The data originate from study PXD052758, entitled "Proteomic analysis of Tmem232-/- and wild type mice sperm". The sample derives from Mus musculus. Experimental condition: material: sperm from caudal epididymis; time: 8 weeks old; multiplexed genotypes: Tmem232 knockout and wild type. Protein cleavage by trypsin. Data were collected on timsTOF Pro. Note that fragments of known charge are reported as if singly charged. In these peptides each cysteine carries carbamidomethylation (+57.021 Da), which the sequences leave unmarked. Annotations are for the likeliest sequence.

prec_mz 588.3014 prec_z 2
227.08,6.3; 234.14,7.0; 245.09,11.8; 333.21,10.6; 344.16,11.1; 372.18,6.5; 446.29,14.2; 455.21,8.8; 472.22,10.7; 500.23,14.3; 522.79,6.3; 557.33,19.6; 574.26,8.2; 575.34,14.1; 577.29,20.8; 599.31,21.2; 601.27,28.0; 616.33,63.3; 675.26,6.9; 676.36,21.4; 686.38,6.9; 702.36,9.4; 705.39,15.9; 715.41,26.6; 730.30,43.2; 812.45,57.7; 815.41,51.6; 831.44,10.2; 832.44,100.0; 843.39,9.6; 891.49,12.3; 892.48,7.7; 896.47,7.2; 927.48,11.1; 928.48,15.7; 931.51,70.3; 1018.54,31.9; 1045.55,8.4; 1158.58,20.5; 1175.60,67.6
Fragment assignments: y2 +SK (234.14) | y3 +V (333.21) | y4 +I (446.29) | y5 +E (575.34) | y7 +QE (832.44) | y8 +V (931.51) | y9 +S (1018.54) | b2 +[Delta:H(2)C(2)]-MS (245.09) | b3 +V (344.16) | b4 +Q (472.22) | b5 +E (601.27) | b6 +E (730.30) | b7 +I (843.39) | y5-H2O (557.33) | y6-H2O (686.38) | y7-NH3 (815.41) | b2-H2O (227.08) | precursor (1175.60) | EEI internal (372.18) | QEEI internal (500.23)
ID: [Delta:H(2)C(2)]-MSVQEEIVSK, 90%
PTMs: an acetaldehyde adduct on the N-terminus; Calculated mass: 1174.5904 Da; Precursor error: -1.8 ppm; Intensity explained: 60%